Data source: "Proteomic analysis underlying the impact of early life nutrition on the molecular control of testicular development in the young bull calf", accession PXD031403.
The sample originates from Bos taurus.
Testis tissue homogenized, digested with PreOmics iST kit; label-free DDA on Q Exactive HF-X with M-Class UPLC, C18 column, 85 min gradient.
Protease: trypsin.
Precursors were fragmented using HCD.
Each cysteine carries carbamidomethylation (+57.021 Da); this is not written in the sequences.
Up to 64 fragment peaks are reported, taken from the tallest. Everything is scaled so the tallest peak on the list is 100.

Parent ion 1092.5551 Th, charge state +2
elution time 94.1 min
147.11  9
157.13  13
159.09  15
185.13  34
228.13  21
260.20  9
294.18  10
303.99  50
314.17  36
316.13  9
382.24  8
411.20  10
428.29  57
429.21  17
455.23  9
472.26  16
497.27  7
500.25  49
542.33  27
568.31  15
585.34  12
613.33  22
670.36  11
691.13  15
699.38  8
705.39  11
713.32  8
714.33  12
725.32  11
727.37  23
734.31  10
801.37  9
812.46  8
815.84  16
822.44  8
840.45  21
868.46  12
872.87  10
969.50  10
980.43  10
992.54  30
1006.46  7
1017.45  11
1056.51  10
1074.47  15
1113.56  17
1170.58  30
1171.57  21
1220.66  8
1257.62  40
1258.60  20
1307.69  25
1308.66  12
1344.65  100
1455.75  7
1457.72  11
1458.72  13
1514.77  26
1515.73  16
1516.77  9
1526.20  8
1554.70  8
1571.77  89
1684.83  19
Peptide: ALEWLGGISSGGSTYYNPALK
Assignment confidence: confident, 99%
Formula: C100H150N24O31
Monoisotopic mass: 2183.0899 Da
Bonds covered: 17 of 20
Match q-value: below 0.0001
From protein: Ig-like domain-containing protein (A0ABI0NJN8)
Position in protein: 44-64
Protein's organism: Bos taurus
Observed mass: 2183.096 Da
Stretches of unproven order: A1-L2, G12-S13, P18-A19
Identified fragments:
147.11  9 y(1)
157.13  13 a(2)
159.09  15 Imm-W
185.13  34 b(2)
228.13  21 internal-LGG
260.20  9 y(2)
294.18  10 unknown
303.99  50 unknown
314.17  36 b(3)
316.13  9 internal-EW
382.24  8 unknown
411.20  10 internal-LEW-H2O
428.29  57 y(4)
429.21  17 internal-LEW
455.23  9 unknown
472.26  16 a(4)
497.27  7 unknown
500.25  49 b(4)
542.33  27 y(5)
568.31  15 unknown
585.34  12 a(5)
613.33  22 b(5)
670.36  11 b(6)
691.13  15 unknown
699.38  8 a(7)
705.39  11 y(6)
713.32  8 unknown
714.33  12 unknown
725.32  11 unknown
727.37  23 b(7)
734.31  10 unknown
801.37  9 unknown
812.46  8 a(8)
815.84  16 unknown
822.44  8 b(8)-H2O
840.45  21 b(8)
868.46  12 y(7)
872.87  10 unknown
969.50  10 y(8)
980.43  10 unknown
992.54  30 unknown
1006.46  7 unknown
1017.45  11 unknown
1056.51  10 unknown
1074.47  15 unknown
1113.56  17 y(10)
1170.58  30 y(11)
1171.57  21 unknown
1220.66  8 unknown
1257.62  40 y(12)
1258.60  20 unknown
1307.69  25 unknown
1308.66  12 unknown
1344.65  100 y(13)
1455.75  7 unknown
1457.72  11 y(14)
1458.72  13 y(14) iso1
1514.77  26 y(15)
1515.73  16 unknown
1516.77  9 unknown
1526.20  8 unknown
1554.70  8 unknown
1571.77  89 y(16)
1684.83  19 y(17)